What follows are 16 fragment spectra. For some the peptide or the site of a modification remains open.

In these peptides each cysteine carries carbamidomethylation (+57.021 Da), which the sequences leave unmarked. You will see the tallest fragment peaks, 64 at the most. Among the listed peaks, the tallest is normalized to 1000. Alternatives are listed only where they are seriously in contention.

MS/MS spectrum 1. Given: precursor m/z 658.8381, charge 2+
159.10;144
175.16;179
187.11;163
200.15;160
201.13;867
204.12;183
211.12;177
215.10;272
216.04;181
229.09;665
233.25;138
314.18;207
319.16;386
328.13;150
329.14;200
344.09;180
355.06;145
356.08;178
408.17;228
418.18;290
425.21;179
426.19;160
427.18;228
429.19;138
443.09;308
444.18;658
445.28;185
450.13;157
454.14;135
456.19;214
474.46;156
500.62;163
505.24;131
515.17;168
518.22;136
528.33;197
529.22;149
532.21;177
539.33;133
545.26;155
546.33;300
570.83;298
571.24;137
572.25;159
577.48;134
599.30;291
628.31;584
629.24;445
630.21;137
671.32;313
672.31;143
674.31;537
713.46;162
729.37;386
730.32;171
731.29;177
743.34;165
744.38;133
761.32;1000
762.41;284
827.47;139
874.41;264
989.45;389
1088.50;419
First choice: EVVDISGAQVN(+0.98)GK
Match confidence: confident
Modified residues: deamidation on N11
Calculated monoisotopic mass: 1315.6620 Da
Precursor mass error: -0.2 ppm
What each peak is: y2 204.12 | y3 319.16 | y4 418.18 | y5 546.33 | y7 674.31 | y8 761.32 | y9 874.41 | y10 989.45 | y11 1088.50 | b2 229.09 | b3 328.13 | b4 443.09 | y2-NH3 187.11 | b2-H2O 211.12 | b4-H2O 425.21 | a2 201.13 | a5 or y5-H2O 528.33 | y8-H2O or a8 743.34 | y8+i 762.41

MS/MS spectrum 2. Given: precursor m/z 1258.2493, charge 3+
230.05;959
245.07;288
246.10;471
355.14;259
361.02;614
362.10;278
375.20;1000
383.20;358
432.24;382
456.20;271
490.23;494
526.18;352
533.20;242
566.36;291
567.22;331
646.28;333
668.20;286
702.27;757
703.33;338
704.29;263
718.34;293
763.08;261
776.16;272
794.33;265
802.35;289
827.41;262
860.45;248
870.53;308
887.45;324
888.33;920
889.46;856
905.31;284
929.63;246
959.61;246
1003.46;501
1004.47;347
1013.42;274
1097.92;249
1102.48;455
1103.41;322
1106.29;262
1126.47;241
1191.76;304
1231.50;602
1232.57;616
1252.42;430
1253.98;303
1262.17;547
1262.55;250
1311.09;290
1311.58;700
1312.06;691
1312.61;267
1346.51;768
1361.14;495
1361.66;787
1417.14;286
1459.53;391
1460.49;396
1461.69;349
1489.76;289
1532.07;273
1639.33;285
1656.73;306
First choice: DNMATNM(+15.99)EEVVQRPFNFCIIDEVDSVLVDEAR with an M+1 precursor
Match confidence: fairly confident
Modified residues: oxidation on M7
Calculated monoisotopic mass: 3770.7226 Da
What each peak is: y2 246.10 | y3 375.20 | y4 490.23 | y6 702.27 | y8 888.33 | y9 1003.46 | y10 1102.48 | y11 1231.50 | y12 1346.51 | y13 1459.53 | y22^2 1311.58 | y23^2 1361.14 | y25^2 1489.76 | b2 230.05 | b3 361.02 | b4 432.24 | b5 533.20 | b7 794.33 | b7-H2O 776.16 | b8-H2O 905.31 | b21-NH3^2 or b21-H2O^2 1262.55 | y6+i 703.33 | y9+i 1004.47 | y10+i 1103.41 | y13+i 1460.49

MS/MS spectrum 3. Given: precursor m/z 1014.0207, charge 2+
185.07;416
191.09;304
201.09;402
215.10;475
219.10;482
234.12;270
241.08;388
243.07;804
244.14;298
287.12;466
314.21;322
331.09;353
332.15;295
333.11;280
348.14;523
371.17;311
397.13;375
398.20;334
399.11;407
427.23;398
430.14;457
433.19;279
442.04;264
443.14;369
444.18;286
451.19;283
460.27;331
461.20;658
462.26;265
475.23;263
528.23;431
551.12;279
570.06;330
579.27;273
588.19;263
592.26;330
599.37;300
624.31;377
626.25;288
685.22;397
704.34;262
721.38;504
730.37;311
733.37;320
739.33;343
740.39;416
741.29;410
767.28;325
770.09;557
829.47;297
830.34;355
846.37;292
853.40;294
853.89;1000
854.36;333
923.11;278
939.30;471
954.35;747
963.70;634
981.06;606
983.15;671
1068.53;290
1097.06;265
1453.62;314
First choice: FALEIN(+0.98)GTLLTNDYNLSK
Match confidence: leaning
Other candidates: FALEINGTLLTN(+0.98)DYNLSK (doubtful)
Localization is not certain.
What each peak is, taking the likeliest candidate: y2 234.12 | y5 624.31 | y6 739.33 | y7 853.40 | y8 954.35 | y13 1453.62 | b2 219.10 | b3 332.15 | b2-H2O 201.09 | b3-H2O 314.21 | b8-H2O 829.47 | b8-NH3 830.34 | a2 191.09 | a4 433.19 | y4 or b4 461.20

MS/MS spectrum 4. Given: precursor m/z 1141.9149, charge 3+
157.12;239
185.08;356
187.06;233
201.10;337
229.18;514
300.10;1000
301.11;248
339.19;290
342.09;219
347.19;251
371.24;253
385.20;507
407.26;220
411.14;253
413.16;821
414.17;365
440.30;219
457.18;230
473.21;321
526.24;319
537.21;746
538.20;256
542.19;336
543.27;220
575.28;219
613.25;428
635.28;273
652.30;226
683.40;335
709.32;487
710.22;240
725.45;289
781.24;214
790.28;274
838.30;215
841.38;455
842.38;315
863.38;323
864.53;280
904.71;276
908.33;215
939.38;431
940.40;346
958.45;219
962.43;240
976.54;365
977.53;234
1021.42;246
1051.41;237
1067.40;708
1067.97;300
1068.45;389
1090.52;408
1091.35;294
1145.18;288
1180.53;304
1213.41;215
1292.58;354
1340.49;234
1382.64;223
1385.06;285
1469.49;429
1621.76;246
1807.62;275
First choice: AIDILEADALILHLNPLQECIQTEGDTNFR with an M+1 precursor
Match confidence: confident
Modified residues: only the fixed ones
Calculated monoisotopic mass: 3421.7188 Da
What each peak is: y4 537.21 | y5 652.30 | y6 709.32 | y7 838.30 | y8 939.38 | y9 1067.40 | y10 1180.53 | y11 1340.49 | y12 1469.49 | y24^2 1385.06 | b2 185.08 | b3 300.10 | b4 413.16 | b5 526.24 | b8 841.38 | y5-NH3 635.28 | a2 157.12 | a4 385.20 | y15^2 or b17-H2O^2 904.71 | y4+i 538.20 | y6+i 710.22 | b8+i 842.38

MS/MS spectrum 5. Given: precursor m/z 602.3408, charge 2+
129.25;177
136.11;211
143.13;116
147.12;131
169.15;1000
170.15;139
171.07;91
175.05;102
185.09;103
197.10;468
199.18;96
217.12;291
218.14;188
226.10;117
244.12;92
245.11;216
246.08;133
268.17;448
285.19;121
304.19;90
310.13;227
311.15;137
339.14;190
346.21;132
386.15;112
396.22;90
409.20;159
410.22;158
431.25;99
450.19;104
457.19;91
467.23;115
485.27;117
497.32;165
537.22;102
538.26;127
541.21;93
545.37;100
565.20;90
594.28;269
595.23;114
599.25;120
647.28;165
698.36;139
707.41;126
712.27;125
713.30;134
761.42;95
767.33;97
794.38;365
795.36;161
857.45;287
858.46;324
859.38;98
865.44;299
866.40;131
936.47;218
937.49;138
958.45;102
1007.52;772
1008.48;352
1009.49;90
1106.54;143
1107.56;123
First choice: PVAAASLGQVYK
Match confidence: confident
Modified residues: none
Calculated monoisotopic mass: 1202.6659 Da
Precursor mass error: +0.9 ppm
What each peak is: y1 147.12 | y2 310.13 | y3 409.20 | y4 537.22 | y5 594.28 | y6 707.41 | y7 794.38 | y8 865.44 | y9 936.47 | y10 1007.52 | y11 1106.54 | b2 197.10 | b3 268.17 | b4 339.14 | b5 410.22 | b6 497.32 | a2 169.15 | immonium Y 136.11 | y5+i 595.23 | y8+i 866.40 | y9+i 937.49 | y10+i 1008.48 | y11+i 1107.56

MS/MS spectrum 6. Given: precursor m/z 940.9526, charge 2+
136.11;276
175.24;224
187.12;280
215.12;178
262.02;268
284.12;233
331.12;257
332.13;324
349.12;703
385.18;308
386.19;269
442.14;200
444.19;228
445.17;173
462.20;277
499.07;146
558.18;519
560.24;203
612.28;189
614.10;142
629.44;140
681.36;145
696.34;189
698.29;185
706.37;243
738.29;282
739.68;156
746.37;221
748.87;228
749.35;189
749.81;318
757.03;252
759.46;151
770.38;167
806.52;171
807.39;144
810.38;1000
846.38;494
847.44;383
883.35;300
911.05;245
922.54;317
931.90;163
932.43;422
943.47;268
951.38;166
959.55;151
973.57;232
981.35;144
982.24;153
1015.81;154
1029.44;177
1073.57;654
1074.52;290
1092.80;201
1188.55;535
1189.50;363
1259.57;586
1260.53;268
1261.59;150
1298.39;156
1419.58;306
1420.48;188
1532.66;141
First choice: QGYLCANN(+0.98)ISCITPIR
Match confidence: tentative
Other candidates: QGYLCAN(+0.98)NISCITPIR (tentative)
Localization is not certain.
What each peak is, taking the likeliest candidate: y3 385.18 | y6 759.46 | y7 846.38 | y8 959.55 | y9 1074.52 | y10 1188.55 | y11 1259.57 | y12 1419.58 | y13 1532.66 | b3 349.12 | b4 462.20 | b3-H2O 331.12 | b3-NH3 332.13 | b4-H2O 444.19 | precursor-H2O^2 931.90 | immonium Y 136.11 | y10+i 1189.50 | y11+i 1260.53 | y12+i 1420.48

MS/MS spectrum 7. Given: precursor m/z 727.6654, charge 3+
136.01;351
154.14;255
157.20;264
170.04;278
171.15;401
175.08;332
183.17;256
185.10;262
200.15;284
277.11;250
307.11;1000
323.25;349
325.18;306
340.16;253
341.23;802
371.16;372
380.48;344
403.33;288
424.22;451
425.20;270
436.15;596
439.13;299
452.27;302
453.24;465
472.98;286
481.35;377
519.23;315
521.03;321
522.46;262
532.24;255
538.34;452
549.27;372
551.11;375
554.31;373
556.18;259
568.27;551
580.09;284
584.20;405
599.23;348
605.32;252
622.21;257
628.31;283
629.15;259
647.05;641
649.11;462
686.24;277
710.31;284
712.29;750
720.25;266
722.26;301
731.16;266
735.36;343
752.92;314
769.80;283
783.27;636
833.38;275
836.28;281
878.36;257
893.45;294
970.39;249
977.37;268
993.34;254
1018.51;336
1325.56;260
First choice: EANN(+0.98)GCPILEDALAYLECK
Match confidence: leaning
Other candidates: EAN(+0.98)NGCPILEDALAYLECK (doubtful)
Localization is not certain.
What each peak is, taking the likeliest candidate: y2 307.11 | y2^2 154.14 | y3 436.15 | y4 549.27 | y5 712.29 | y6 783.27 | b6 647.05 | b9 970.39 | b14^2 735.36 | y4-NH3 532.24 | y7-H2O 878.36 | y12-H2O^2 710.31 | immonium Y 136.01

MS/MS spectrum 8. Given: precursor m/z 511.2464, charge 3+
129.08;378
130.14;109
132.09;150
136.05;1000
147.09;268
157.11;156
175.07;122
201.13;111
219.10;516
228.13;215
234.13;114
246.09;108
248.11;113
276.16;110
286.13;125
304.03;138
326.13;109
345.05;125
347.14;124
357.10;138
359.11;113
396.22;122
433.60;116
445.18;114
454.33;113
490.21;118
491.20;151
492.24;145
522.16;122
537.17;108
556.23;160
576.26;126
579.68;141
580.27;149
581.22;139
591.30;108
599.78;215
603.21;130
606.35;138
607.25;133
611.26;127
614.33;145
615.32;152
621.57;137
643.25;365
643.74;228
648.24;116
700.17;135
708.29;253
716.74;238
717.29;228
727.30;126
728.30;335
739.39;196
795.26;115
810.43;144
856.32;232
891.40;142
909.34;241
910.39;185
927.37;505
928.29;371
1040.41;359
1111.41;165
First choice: VFSSAIAEVDENTK with a sodium ion in place of a proton (+21.982 Da) (unlocalised)
Match confidence: fairly confident
What each peak is: y1 147.09 | y2 248.11 | y4 491.20 | y4^2 246.09 | y5 606.35 | y7 856.32 | y8 927.37 | y9 1040.41 | y10 1111.41 | y10^2 556.23 | y11^2 599.78 | y12^2 643.74 | y13^2 716.74 | y1-H2O 129.08 | a2 219.10 | y8+i 928.29

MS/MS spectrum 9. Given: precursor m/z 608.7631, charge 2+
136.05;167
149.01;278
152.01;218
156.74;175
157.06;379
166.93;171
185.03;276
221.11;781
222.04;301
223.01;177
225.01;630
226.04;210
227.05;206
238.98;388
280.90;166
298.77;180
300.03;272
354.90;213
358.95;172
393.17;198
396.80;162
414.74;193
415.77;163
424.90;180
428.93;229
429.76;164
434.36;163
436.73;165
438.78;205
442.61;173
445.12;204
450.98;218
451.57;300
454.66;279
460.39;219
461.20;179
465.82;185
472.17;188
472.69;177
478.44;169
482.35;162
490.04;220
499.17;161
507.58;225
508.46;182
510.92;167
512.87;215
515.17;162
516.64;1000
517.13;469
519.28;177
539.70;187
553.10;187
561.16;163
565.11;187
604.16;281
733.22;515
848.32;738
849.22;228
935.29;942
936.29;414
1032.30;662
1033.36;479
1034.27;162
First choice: PSPSDENNNSR
Match confidence: confident
Modified residues: none
Calculated monoisotopic mass: 1215.5116 Da
Precursor mass error: +0.0 ppm
What each peak is: y4 490.04 | y5 604.16 | y6 733.22 | y7 848.32 | y8 935.29 | y9 1032.30 | y9^2 516.64 | b2 185.03 | y4-H2O 472.17 | b2-H2O 166.93 | a2 157.06 | y7+i 849.22 | y8+i 936.29 | y9+i 1033.36

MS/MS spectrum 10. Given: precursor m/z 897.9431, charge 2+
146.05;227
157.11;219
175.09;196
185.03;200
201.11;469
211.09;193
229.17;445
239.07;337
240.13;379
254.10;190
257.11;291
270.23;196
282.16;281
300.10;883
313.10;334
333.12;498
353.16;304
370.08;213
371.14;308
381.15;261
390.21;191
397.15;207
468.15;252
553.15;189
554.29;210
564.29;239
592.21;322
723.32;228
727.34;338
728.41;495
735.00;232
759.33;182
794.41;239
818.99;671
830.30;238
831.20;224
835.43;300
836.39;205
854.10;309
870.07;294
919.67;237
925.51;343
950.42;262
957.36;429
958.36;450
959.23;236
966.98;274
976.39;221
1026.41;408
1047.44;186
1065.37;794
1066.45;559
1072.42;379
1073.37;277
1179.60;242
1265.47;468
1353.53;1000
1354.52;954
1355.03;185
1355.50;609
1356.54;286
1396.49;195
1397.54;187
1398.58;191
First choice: EVAVMSIN(+0.98)DISASSTAAK
Match confidence: fairly confident
Modified residues: deamidation on N8
Calculated monoisotopic mass: 1793.8717 Da
Precursor mass error: -0.0 ppm
What each peak is: y4 390.21 | y6 564.29 | y9 835.43 | y10 950.42 | y11 1065.37 | y13 1265.47 | y14 1396.49 | b2 229.17 | b3 300.10 | y11-H2O 1047.44 | b2-H2O 211.09 | b3-H2O 282.16 | b4-H2O 381.15 | a2 201.11 | a4 371.14 | y9+i 836.39 | y11+i 1066.45 | y14+i 1397.54

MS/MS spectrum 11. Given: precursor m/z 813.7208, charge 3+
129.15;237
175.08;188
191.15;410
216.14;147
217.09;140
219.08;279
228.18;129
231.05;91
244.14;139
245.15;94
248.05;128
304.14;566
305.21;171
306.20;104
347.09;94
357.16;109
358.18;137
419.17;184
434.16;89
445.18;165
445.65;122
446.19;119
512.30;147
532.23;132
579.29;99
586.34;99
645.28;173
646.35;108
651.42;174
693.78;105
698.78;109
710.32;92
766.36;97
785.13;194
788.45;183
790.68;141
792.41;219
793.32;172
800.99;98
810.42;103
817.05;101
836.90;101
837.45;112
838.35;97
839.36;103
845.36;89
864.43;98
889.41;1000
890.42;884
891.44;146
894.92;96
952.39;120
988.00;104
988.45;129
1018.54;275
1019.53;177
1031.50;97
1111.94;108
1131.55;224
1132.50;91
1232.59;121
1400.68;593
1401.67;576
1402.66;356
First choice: AFSCADN(+0.98)GSKPATLEPFLIDER
Match confidence: fairly confident
Modified residues: deamidation on N7
Calculated monoisotopic mass: 2438.1424 Da
Precursor mass error: -0.7 ppm
What each peak is: y1 175.08 | y2 304.14 | y3 419.17 | y4 532.23 | y5 645.28 | y6 792.41 | y7 889.41 | y7^2 445.18 | y8 1018.54 | y9 1131.55 | y10 1232.59 | y12 1400.68 | y15^2 837.45 | y16^2 894.92 | y17^2 952.39 | b2 219.08 | a2 191.15 | y8+i 1019.53 | y9+i 1132.50 | y12+i 1401.67

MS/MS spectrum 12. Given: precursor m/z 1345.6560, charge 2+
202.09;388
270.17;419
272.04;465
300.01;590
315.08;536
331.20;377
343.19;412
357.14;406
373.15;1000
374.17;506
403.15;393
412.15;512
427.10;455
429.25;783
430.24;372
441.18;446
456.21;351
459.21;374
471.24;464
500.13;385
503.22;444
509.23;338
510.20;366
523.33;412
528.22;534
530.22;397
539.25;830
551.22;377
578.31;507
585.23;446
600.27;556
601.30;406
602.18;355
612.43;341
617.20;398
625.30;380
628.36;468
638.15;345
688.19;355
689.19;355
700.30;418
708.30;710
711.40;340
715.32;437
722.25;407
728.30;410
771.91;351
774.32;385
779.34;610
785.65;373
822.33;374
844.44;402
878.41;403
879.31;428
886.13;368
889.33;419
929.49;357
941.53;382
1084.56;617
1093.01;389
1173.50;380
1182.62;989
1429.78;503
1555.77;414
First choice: WLEVLGCGMVDPNVLQAVGYDPEK with an M+1 precursor
Match confidence: leaning
What each peak is: y3 373.15 | y6 708.30 | y8 878.41 | y13 1429.78 | y13^2 715.32 | b2 300.01 | b3 429.25 | b4 528.22 | b4-H2O 510.20 | a2 272.04

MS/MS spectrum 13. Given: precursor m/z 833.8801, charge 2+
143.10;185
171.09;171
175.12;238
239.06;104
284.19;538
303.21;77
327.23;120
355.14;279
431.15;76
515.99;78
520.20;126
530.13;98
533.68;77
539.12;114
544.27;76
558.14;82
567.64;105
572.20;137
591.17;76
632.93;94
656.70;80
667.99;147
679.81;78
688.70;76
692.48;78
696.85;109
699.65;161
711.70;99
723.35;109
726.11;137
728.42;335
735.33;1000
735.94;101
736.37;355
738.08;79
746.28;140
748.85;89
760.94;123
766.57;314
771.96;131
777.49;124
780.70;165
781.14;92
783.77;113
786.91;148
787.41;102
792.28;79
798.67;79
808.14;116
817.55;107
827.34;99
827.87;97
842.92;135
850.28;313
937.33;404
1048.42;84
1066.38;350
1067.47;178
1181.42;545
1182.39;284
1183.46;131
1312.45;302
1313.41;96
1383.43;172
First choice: GILAMDESN(+0.98)GTCNKR
Match confidence: fairly confident
Other candidates: GILAMDESNGTCN(+0.98)KR (doubtful)
Localization is not certain.
Modified residues: deamidation on N9
Calculated monoisotopic mass: 1665.7451 Da
Precursor mass error: +0.4 ppm
What each peak is, taking the likeliest candidate: y1 175.12 | y2 303.21 | y6 735.33 | y7 850.28 | y8 937.33 | y9 1066.38 | y9^2 533.68 | y10 1181.42 | y10^2 591.17 | y11 1312.45 | y11^2 656.70 | y12 1383.43 | y12^2 692.48 | y13^2 748.85 | b2 171.09 | b3 284.19 | b4 355.14 | y9-H2O 1048.42 | a2 143.10 | a4 327.23 | y9+i 1067.47 | y10+i 1182.39 | y11+i 1313.41

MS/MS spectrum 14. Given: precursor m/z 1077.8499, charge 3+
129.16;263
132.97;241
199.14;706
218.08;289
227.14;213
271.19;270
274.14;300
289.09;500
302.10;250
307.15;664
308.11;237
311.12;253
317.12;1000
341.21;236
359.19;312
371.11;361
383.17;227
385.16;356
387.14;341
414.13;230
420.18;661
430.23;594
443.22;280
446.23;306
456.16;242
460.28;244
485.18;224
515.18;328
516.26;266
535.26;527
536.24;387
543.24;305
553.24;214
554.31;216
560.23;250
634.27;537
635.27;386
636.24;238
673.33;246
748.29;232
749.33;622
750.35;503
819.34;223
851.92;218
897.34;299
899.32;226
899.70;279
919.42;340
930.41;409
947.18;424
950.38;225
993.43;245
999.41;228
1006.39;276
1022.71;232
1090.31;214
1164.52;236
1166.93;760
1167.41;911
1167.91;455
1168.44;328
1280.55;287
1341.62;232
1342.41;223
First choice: LICGVEGGIPGFSFVDKNGN(+0.98)YSGIDVDICK
Match confidence: tentative
Other candidates: LICGVEGGIPGFSFVDKN(+0.98)GNYSGIDVDICK (doubtful)
Localization is not certain.
What each peak is, taking the likeliest candidate: y2 307.15 | y3 420.18 | y4 535.26 | y5 634.27 | y6 749.33 | y8 919.42 | y8^2 460.28 | y9 1006.39 | y12 1341.62 | y16^2 899.70 | y19^2 1090.31 | y21^2 1167.41 | y24^2 1280.55 | y25^3 897.34 | y26^3 930.41 | b2 227.14 | b3 387.14 | b5 543.24 | y1-H2O 129.16 | y2-H2O 289.09 | a2 199.14 | a3 359.19

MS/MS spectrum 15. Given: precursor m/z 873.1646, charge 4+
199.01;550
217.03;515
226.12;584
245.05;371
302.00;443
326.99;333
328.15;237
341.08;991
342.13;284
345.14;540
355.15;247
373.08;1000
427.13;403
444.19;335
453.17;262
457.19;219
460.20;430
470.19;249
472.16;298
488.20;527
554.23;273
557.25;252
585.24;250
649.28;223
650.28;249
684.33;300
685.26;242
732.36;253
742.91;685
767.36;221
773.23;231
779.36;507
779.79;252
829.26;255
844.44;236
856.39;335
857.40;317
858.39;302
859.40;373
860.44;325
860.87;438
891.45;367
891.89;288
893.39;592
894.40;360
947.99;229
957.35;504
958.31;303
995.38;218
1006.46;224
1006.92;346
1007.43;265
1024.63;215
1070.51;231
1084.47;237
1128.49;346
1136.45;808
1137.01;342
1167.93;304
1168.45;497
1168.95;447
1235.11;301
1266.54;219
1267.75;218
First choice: N(+0.98)EGAVPQDFPVPFAHTPSFVGSHITGYDNM(+15.99)LK
Match confidence: fairly confident
Modified residues: deamidation on N1 and oxidation on M30
Calculated monoisotopic mass: 3488.6347 Da
Precursor mass error: -1.5 ppm
What each peak is: y7 856.39 | y8 957.35 | y9 1070.51 | y16^2 891.45 | y21^2 1168.45 | y21^3 779.36 | y23^2 1266.54 | y23^3 844.44 | y24^3 893.39 | y27^3 1006.92 | b2 245.05 | b3 302.00 | b4 373.08 | b5 472.16 | b4-H2O 355.15 | a2 217.03 | y8+i 958.31

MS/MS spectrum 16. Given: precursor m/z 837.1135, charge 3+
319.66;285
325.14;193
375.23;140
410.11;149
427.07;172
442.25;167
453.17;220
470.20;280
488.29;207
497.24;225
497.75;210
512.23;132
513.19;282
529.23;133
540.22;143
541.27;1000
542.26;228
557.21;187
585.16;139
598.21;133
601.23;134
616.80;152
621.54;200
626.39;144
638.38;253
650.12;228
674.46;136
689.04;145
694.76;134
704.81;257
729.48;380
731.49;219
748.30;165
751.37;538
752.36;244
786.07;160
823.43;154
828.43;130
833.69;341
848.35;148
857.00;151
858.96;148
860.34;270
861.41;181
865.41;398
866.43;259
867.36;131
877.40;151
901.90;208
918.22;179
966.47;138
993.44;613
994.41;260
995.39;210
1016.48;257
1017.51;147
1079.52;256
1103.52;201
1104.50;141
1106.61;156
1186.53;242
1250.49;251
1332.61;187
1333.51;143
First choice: RALEAPLNQIANN(+0.98)SGVEGSVIVEK
Match confidence: tentative
Other candidates: RALEAPLNQIAN(+0.98)NSGVEGSVIVEK (tentative)
Localization is not certain.
What each peak is, taking the likeliest candidate: y3 375.23 | y4 488.29 | y6 674.46 | y7 731.49 | y8 860.34 | y10 1016.48 | y11 1103.52 | y13 1332.61 | b4 470.20 | b5 541.27 | b6 638.38 | b6^2 319.66 | b7 751.37 | b8 865.41 | b9 993.44 | b9^2 497.24 | b10 1106.61 | b4-NH3 453.17 | b8-NH3 848.35 | b13-H2O^2 694.76 | a4 442.25 | b5+i 542.26 | b7+i 752.36 | y8+i 861.41 | b8+i 866.43 | b9+i 994.41 | y10+i 1017.51 | y11+i 1104.50 | y13+i 1333.51

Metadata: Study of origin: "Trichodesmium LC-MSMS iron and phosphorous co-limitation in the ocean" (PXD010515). Sample origin: Trichodesmium erythraeum IMS101. Sample conditions: strain: IMS101. The sample was digested using trypsin. Tandem mass spectra were obtained on Orbitrap Fusion. The fragment scans are low resolution (about ±0.5 m/z).